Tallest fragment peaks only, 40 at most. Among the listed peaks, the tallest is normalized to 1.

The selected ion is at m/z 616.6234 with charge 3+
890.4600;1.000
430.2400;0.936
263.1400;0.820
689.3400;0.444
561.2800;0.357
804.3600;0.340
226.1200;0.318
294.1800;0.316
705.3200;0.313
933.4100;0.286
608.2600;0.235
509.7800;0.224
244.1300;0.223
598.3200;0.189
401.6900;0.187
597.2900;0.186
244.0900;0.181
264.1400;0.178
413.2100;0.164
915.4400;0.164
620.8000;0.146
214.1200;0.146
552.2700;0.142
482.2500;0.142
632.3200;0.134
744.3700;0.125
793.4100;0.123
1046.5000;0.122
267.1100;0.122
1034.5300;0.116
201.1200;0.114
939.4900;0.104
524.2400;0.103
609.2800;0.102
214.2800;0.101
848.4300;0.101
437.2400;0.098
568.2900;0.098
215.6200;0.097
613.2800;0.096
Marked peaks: y(4) (430.2400); y(4)^2 (215.6200); y(5) (561.2800); y(6) (632.3200); y(7) (689.3400); y(8) (804.3600); y(9) (933.4100); y(10) (1046.5000); y(12)^2 (620.8000); b(5) (608.2600); b(6) (705.3200); b(7)^2 (401.6900); b(8) (915.4400); y(4)-NH3 (413.2100); internal-DGA (244.0900); internal-PPLE (437.2400)
Possible sequences:
* SNKYDPPLEDGAMPSAR	0.99
Mods: none
Elemental formula: C78H122N22O28S
Precursor mass error: -1.9 ppm
Intensity explained: 45%
Bonds covered: 9 of 16
Source protein: F-actin-capping protein subunit beta (Capzb, Q5XI32)
Position in protein: 76-92
Organism: Rattus norvegicus
Observed mass: 1846.848 Da
Order taken from the database: S1-D5, P14-R17

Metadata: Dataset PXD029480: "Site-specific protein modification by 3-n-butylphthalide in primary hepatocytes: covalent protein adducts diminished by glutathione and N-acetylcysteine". The sample originates from Rattus norvegicus. The protease here was trypsin. Acquisition instrument: Q Exactive HF-X.